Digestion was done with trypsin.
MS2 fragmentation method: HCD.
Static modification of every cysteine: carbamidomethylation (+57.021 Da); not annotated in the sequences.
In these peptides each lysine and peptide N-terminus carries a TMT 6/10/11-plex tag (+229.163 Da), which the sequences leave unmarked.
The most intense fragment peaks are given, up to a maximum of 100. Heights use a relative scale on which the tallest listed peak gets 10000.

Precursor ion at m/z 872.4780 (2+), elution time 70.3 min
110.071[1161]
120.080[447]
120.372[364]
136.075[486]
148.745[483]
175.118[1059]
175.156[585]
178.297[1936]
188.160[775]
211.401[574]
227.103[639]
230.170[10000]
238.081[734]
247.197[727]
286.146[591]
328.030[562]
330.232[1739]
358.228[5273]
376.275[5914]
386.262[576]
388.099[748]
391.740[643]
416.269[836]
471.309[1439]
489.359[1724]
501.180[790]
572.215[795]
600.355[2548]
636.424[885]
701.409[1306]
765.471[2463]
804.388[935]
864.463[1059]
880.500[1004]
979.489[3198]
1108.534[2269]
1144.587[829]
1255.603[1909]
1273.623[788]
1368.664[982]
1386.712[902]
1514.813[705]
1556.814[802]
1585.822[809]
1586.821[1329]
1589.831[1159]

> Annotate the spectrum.
mz,ion
376.275,y1+ +K
489.359,y2+ +I
636.424,y3+ +F
765.471,y4+ +E
880.500,y5+ +D
358.228,b1+ +Q
471.309,b2+ +L
600.355,b3+ +E
701.409,b4+ +T
864.463,b5+ +Y
979.489,b6+ +D
1108.534,b7+ +E
1255.603,b8+ +F
330.232,a1+
120.080,imm. F
136.075,imm. Y
230.170,whole tag

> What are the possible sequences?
{"QLETYDEFIK": 0.99}

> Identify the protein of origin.
Centrosome-associated protein 350 (Cep350, E9Q309, Mus musculus), residues 2086 to 2095.

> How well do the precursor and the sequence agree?
Theoretical m/z 872.4821; mass error -4.7 ppm.